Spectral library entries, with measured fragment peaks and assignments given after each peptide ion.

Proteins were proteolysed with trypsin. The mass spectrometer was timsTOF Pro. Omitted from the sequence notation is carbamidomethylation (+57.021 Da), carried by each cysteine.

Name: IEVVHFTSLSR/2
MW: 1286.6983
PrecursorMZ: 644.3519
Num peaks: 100
234.12 10
243.13 6 b2
244.10 7
285.13 4
291.17 5
301.17 4
329.17 6
332.16 4
342.20 29 b3
344.97 5
345.16 4
370.28 5
374.20 5
396.22 9
414.16 4
415.71 7 y7-NH3^2
424.22 52 y7^2
425.19 8
435.20 5
441.26 4 b4
442.23 7
442.75 7
448.78 7
459.26 4
462.26 5 y4
473.75 26 y8^2
477.26 4
478.25 4
481.23 5
494.78 10
513.25 4
522.25 7
523.29 9 y9^2
523.79 14
525.01 6
525.36 4
528.78 7
533.31 5
534.79 5
543.28 5
550.33 13 a5
553.34 6
560.32 5 b5-H2O
563.31 50 y5
578.32 12 b5
578.80 5 y10-H2O^2
579.80 7
580.82 6
587.81 19 y10^2
588.31 21 y10^2+i
589.81 8
594.28 5
605.37 11
612.28 5
612.36 7
622.29 5
623.34 4
634.19 5
635.84 5 prec-NH3^2
638.32 7
646.95 5
671.33 6
684.34 4
689.37 5
704.39 5
706.30 4
710.38 100 y6
717.44 6
718.78 5
720.44 4
758.39 4
816.47 8
818.48 4
846.47 4
846.49 6
847.43 94 y7
849.42 6
856.42 4
916.49 5
944.53 8
946.47 4
946.50 33 y8
948.50 5
957.50 4
974.54 4
976.55 5
982.43 4
1028.54 4 y9-NH3
1041.57 7
1041.59 9
1042.39 6
1045.57 15 y9
1046.43 5
1046.59 5
1076.57 4
1113.58 8 b10
1144.44 5
1174.59 5 y10
1174.87 5
1175.61 5 y10+i
Estimated probability: 0.99

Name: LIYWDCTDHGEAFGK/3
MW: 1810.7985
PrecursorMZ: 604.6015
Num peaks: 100
214.12 8
227.17 15 b2
305.13 10
322.15 15
323.16 9
332.02 15
350.14 8
350.15 8
351.20 20 y3
359.03 9
374.13 9
374.65 10
377.11 9 internal DCT
377.17 8
388.64 12
390.23 10 b3
416.69 12
422.24 29 y4
424.69 10
426.15 11
431.13 9
434.48 8
444.68 10
445.11 8
451.69 10
460.68 14
463.14 8
466.69 11
466.74 14
469.65 12
478.10 13
491.69 9
500.71 9
501.25 8
540.20 11
542.21 8
542.23 17
547.62 12
547.71 10
551.27 9 y5
561.73 11
576.29 16
578.65 9
582.75 9
584.29 9
585.27 9
587.20 9
590.20 11
590.28 9 y6-H2O
608.29 13 y6
609.18 10
609.30 12
618.74 44
618.76 19 y11^2
631.17 12
642.20 9
649.64 12
653.29 15
656.26 13
658.22 11
664.22 9
677.71 10
691.39 16
694.79 9
698.23 10
703.27 33 y12-NH3^2
707.36 8
709.28 13
711.78 100 y12^2
712.27 9
717.78 11
745.35 26 y7
753.22 10
772.43 8
784.32 11 y13-H2O^2
785.81 8
793.32 18 y13^2
793.82 59
794.31 50
796.94 8
815.26 14
826.25 11
841.87 9
843.36 10 y8-NH3
844.28 15
855.35 11
860.38 20 y8
861.29 10
930.45 8
993.42 9
1033.36 10
1036.35 9
1064.32 8
1122.45 10
1123.46 19
1164.40 12
1220.45 15
1236.48 29 y11
1237.29 9
1237.51 13
Estimated probability: 0.99